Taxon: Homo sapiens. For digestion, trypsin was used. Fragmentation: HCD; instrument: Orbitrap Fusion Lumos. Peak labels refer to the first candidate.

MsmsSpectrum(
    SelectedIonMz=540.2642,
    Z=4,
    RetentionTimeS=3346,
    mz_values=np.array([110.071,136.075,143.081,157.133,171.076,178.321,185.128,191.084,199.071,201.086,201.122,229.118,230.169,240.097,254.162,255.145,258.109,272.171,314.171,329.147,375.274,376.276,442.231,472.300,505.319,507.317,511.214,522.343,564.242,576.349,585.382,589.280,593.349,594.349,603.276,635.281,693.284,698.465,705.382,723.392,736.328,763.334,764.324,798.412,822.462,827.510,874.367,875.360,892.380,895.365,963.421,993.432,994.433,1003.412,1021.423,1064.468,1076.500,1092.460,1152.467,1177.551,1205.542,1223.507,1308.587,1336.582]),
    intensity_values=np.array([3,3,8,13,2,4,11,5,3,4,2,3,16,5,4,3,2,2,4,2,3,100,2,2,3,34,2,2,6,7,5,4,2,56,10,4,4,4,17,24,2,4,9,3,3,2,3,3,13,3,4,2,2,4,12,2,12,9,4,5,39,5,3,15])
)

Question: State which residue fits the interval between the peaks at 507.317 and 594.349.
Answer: A residue mass of 87.032, that of serine (S), matches the observed gap of 87.032.

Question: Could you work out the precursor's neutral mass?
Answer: Mass (neutral) 2157.028 Da, computed as (m/z − 1.00728) × 4.

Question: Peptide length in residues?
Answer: The peptide is 16 residues long.

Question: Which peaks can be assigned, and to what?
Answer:
- 376.276: y1 +K(tmt)
- 507.317: y2 +M
- 254.162: y2^2
- 594.349: y3 +S
- 723.392: y4 +E
- 822.462: y5 +V
- 185.128: b2 +LA
- 314.171: b3 +E
- 442.231: b4 +Q
- 798.412: b7 +AER
- 1076.500: b9 +YD
- 1205.542: b10 +E
- 603.276: b10^2
- 1336.582: b11 +M
- 705.382: y4-H2O
- 157.133: a2
- 1177.551: a10
- 1308.587: a11
- 201.086: internal AE
- 201.122: internal VE-CO
- 229.118: internal VE
- 240.097: internal EQ-H2O
- 258.109: internal EQ
- 329.147: internal AEQ
- 564.242: internal ERYD
- 136.075: imm. Y
- 230.169: tag ion

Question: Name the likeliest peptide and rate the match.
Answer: LAEQAERYDEMVESMK(tmt) (99%)

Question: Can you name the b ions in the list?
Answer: b2, b3, b4, b7, b9, b10 and b11.